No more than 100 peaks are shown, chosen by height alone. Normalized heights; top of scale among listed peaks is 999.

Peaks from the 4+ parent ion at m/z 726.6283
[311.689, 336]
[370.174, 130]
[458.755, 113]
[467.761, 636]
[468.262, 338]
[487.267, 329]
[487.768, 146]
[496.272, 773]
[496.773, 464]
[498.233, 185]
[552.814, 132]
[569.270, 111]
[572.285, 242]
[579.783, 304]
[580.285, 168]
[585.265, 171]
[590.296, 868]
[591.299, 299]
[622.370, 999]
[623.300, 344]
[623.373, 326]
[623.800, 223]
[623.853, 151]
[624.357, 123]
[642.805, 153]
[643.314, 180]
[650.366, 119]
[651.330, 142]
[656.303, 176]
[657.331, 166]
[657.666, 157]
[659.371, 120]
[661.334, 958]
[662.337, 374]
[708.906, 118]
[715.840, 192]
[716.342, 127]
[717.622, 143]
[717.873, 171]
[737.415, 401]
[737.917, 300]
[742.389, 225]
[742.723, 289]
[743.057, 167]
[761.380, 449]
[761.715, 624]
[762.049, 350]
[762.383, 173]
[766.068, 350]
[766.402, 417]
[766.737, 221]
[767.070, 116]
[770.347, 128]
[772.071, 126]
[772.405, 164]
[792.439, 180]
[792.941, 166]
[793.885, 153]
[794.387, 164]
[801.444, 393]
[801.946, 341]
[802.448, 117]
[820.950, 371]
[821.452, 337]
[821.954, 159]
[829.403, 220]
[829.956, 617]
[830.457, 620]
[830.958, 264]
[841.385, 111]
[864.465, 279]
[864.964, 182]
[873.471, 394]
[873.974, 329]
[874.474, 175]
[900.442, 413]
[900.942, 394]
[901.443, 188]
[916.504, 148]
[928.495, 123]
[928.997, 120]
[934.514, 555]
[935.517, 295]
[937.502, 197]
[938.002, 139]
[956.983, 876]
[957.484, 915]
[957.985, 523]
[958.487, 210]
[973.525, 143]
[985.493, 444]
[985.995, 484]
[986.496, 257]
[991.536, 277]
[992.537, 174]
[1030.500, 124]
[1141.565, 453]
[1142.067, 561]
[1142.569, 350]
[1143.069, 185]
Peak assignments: 311.689 = y6^2+, 370.174 = internal PSGGA, 458.755 = y10-18^2+, 467.761 = y10^2+, 468.262 = y10^2+ iso1, 487.267 = y11-18^2+, 487.768 = y11-18^2+ iso1, 496.272 = y11^2+, 496.773 = y11^2+ iso1, 552.814 = y12^2+, 572.285 = b6-18, 590.296 = b6, 591.299 = b6 iso1, 622.370 = y6, 623.373 = y6 iso1, 623.853 = y14^2+, 624.357 = y14^2+ iso1, 650.366 = y15-18^2+, 659.371 = y15^2+, 661.334 = b7, 662.337 = b7 iso1, 708.906 = y16^2+, 737.415 = y17^2+, 737.917 = y17^2+ iso1, 792.439 = y19-18^2+, 792.941 = y19-18^2+ iso1, 801.444 = y19^2+, 801.946 = y19^2+ iso1, 802.448 = y19^2+ iso2, 820.950 = y20-18^2+, 821.452 = y20-18^2+ iso1, 821.954 = y20-18^2+ iso2, 829.956 = y20^2+, 830.457 = y20^2+ iso1, 830.958 = y20^2+ iso2, 864.465 = y21-18^2+, 864.964 = y21-18^2+ iso1, 873.471 = y21^2+, 873.974 = y21^2+ iso1, 874.474 = y21^2+ iso2, 916.504 = y10-18, 928.495 = y23-18^2+, 928.997 = y23-18^2+ iso1, 934.514 = y10, 935.517 = y10 iso1, 937.502 = y23^2+, 938.002 = y23^2+ iso1, 973.525 = y11-18, 991.536 = y11, 992.537 = y11 iso1, 1030.500 = b12
Top hit: AGFQSVAPSGGAGASGGAGVAAALGPGGTPGPPVR 0.99
Mods: none
Calculated monoisotopic mass: 2902.4686 Da
Explained intensity: 54%
Bonds covered: 14 of 34
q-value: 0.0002
Protein: SWI/SNF-related matrix-associated actin-dependent regulator of chromatin subfamily D member 1 (Smarcd1, Q61466)
Residues: 5-39
Protein's organism: Mus musculus
Stretches of unproven order: A1-V6, P8-A12, G13-A14, G17-A18, P26-T29, P30-R35

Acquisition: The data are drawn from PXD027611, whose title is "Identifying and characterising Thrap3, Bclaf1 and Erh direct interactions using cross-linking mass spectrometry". The sample was prepared from Mus musculus. The sample: strain: mouse embryonic stem cells; material: nuclear extract; treatment: DSSO cross-linking; extract: anti-ARID1A immunoprecipitation, high-pH reversed-phase fractionated. Protein cleavage by trypsin. Setup: Orbitrap Fusion Lumos, CID.